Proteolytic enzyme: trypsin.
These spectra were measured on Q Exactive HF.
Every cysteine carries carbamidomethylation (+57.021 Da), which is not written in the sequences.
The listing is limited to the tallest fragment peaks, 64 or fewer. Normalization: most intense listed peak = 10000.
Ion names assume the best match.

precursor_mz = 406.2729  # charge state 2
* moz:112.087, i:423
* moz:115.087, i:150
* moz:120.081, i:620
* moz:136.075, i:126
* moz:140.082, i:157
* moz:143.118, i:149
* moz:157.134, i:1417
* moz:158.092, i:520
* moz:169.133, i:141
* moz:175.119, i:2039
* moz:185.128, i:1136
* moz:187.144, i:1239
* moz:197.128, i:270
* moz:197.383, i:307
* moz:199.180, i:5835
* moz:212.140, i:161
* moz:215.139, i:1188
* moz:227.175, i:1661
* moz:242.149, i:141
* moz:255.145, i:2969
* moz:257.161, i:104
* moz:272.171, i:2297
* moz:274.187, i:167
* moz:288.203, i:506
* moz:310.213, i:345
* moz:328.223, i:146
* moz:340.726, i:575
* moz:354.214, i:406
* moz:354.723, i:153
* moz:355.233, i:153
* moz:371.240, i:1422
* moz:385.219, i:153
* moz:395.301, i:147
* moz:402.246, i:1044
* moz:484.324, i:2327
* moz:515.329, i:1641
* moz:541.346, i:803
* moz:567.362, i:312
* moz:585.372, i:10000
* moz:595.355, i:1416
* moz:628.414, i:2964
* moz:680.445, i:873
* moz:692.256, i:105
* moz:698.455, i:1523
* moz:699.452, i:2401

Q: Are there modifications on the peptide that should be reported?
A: Nope.

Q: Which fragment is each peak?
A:
175.12 → y1 +R
272.17 → y2 +P
371.24 → y3 +V
484.32 → y4 +L
585.37 → y5 +T
698.46 → y6 +L
227.18 → b2 +LL
328.22 → b3 +T
158.09 → y1-NH3
255.15 → y2-NH3
354.21 → y3-NH3
567.36 → y5-H2O
680.45 → y6-H2O
340.73 → y6-H2O²⁺
310.21 → b3-H2O
199.18 → a2
169.13 → VP-CO internal
187.14 → LT-CO internal
197.13 → VP internal
215.14 → LT internal
112.09 → imm(R-NH3)

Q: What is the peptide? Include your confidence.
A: LLTLVPR (0.99)

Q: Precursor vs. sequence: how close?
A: Error in ppm: -1.8 (calculated m/z 406.2736).

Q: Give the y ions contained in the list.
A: y1, y2, y3, y4, y5 and y6.